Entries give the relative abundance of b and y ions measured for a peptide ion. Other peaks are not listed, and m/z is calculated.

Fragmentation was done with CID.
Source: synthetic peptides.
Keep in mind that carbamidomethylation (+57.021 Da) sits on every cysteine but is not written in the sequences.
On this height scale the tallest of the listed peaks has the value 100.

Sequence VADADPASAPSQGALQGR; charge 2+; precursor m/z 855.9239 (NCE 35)
913.485; 100 y9
798.363; 49 b9
1239.644; 44 y13
620.326; 25 y13^2
984.522; 24 y10
1071.554; 17 y11
472.204; 12 b5
727.326; 12 b8
601.342; 9 y6
640.294; 8 b7
473.283; 6 y4
677.839; 4 y14^2
1110.506; 4 b12
1354.671; 4 y14
360.199; 3 y3
729.400; 3 y7
1142.591; 3 y12
1238.565; 3 b14
1351.649; 3 b15
1479.707; 3 b16
544.320; 2 y5
713.358; 2 y15^2
770.871; 2 y16^2
816.432; 2 y8
895.416; 2 b10
286.140; 1 b3
982.448; 1 b11

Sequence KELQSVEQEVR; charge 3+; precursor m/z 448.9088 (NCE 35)
660.331; 100 y5
531.289; 71 y4
343.198; 39 b6^2
407.719; 35 b7^2
586.320; 34 b5
685.388; 31 b6
403.230; 28 y3
536.269; 24 b9^2
330.669; 22 y5^2
274.187; 20 y2
423.719; 16 y7^2
499.287; 15 b4
175.119; 13 y1
371.229; 11 b3
380.203; 11 y6^2
266.148; 10 y4^2
471.748; 10 b8^2
814.430; 6 b7
258.145; 5 b2
293.663; 5 b5^2
487.749; 4 y8^2
585.804; 4 b10^2
250.147; 3 b4^2
544.291; 3 y9^2
608.812; 3 y10^2
846.432; 2 y7
759.400; 1 y6

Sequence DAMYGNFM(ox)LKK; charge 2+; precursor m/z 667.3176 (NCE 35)
853.460; 100 y7
574.286; 77 y9^2
609.804; 73 y10^2
1016.523; 62 y8
508.765; 50 y8^2
318.112; 23 b3
796.439; 15 y6
535.327; 8 y4
682.396; 8 y5
1147.564; 8 y9
275.208; 4 y2
388.292; 4 y3
481.175; 4 b4
1059.427; 4 b9
1187.522; 4 b10

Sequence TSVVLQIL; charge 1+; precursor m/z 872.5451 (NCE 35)
741.451; 100 b7
628.366; 22 b6
500.308; 7 b5
486.329; 4 y4
585.397; 4 y5
373.245; 3 y3
387.224; 2 b4
684.465; 1 y6

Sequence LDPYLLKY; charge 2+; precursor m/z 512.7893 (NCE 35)
398.734; 100 y6^2
796.460; 51 y6
229.118; 18 b2
843.497; 14 b7
715.403; 11 b6
182.081; 9 y1
422.252; 9 b7^2
423.260; 6 y3
268.676; 5 y4^2
456.247; 5 y7^2
310.176; 4 y2
602.318; 4 b5
489.234; 3 b4
536.344; 2 y4
699.408; 2 y5
911.487; 1 y7

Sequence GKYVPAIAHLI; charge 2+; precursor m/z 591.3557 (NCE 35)
734.456; 100 y7
448.255; 54 b4
525.808; 49 b10^2
996.588; 27 y9
469.266; 19 b9^2
562.845; 15 y10^2
833.524; 15 y8
453.282; 12 y4
729.429; 12 b7
545.308; 7 b5
566.366; 7 y5
349.187; 6 b3
382.245; 6 y3
800.466; 6 b8
937.525; 6 b9
498.797; 5 y9^2
186.124; 4 b2
245.186; 3 y2
417.266; 3 y8^2
283.687; 2 y5^2
400.737; 2 b8^2
616.345; 2 b6
637.403; 2 y6
367.732; 1 y7^2

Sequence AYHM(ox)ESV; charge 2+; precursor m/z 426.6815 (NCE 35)
368.142; 100 b6^2
735.277; 77 b6
648.245; 40 b5
205.118; 18 y2
618.255; 8 y5
372.167; 7 b3
235.108; 3 b2
324.626; 3 b5^2
481.196; 3 y4
519.202; 3 b4
391.163; 1 y6^2
781.319; 1 y6

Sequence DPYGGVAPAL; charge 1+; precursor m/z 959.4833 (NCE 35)
660.299; 100 b7
589.262; 21 b6
828.389; 14 b9
371.229; 3 y4
584.340; 3 y7
747.404; 3 y8
300.192; 2 y3
490.193; 2 b5
757.352; 2 b8
844.456; 1 y9

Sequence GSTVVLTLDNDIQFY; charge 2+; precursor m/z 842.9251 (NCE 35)
1241.605; 100 y10
1128.521; 96 y9
1356.701; 78 b13
914.389; 73 y7
771.461; 69 b8
1027.473; 58 y8
557.329; 44 b6
1228.642; 44 b12
658.377; 38 b7
329.150; 33 y2
799.362; 27 y6
1340.673; 24 y11
444.245; 22 b5
457.208; 22 y3
685.319; 18 y5
345.177; 13 b4
1115.558; 13 b11
886.488; 11 b9
1503.769; 11 b14
1000.531; 9 b10
570.292; 7 y4

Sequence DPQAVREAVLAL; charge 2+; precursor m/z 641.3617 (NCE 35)
575.814; 100 b11^2
540.296; 68 b10^2
966.500; 20 b9
583.848; 13 y11^2
1079.584; 13 b10
483.754; 9 b9^2
867.432; 8 b8
615.371; 7 y6
316.223; 6 y3
203.139; 3 y2
415.292; 3 y4
511.251; 3 b5
667.352; 3 b6
771.472; 3 y7
796.395; 3 b7
535.322; 2 y10^2
870.541; 2 y8
213.087; 1 b2
398.701; 1 b7^2

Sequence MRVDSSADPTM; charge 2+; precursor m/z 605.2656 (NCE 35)
862.372; 100 b8
348.159; 56 y3
530.740; 45 b10^2
747.345; 22 b7
463.186; 17 y4
1060.473; 13 b10
251.106; 6 y2
589.276; 5 b5
480.216; 4 b9^2
502.244; 4 b4
959.425; 4 b9
676.308; 3 b6
708.287; 3 y7
922.382; 3 y9
288.149; 2 b2
534.223; 2 y5
621.255; 2 y6
387.217; 1 b3
431.690; 1 b8^2

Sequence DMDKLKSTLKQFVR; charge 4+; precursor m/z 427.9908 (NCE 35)
488.296; 100 y12^3
449.954; 27 y11^3
531.976; 22 y13^3
580.821; 22 b10^2
489.790; 17 y8^2
490.197; 15 b4
549.314; 15 y4
421.256; 11 y3
409.707; 9 b7^2
175.119; 7 y1
610.380; 7 y10^2
395.750; 6 y6^2
407.256; 6 y10^3
275.161; 5 y4^2
362.102; 5 b3
387.550; 5 b10^3
553.838; 5 y9^2
247.075; 4 b2
274.187; 4 y2
446.274; 4 y7^2
339.208; 3 y5^2
512.281; 3 b13^3
603.281; 3 b5
226.475; 2 y5^3
244.463; 2 b6^3
326.863; 2 y8^3
366.191; 2 b6^2
369.561; 2 y9^3
516.773; 2 b9^2
644.850; 2 b11^2
677.409; 2 y5
731.376; 2 b6
479.259; 1 b12^3
731.941; 1 y12^2

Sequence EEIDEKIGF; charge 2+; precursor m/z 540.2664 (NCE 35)
464.287; 100 y4
457.727; 69 b8^2
708.356; 60 y6
411.224; 52 y7^2
166.086; 33 y1
354.682; 27 y6^2
914.447; 25 b8
475.745; 15 y8^2
223.108; 13 y2
593.329; 13 y5
336.192; 12 y3
821.440; 12 y7
259.092; 10 b2
429.216; 6 b7^2
744.341; 6 b6
372.674; 4 b6^2
487.203; 4 b4
616.246; 4 b5
950.483; 4 y8
857.425; 2 b7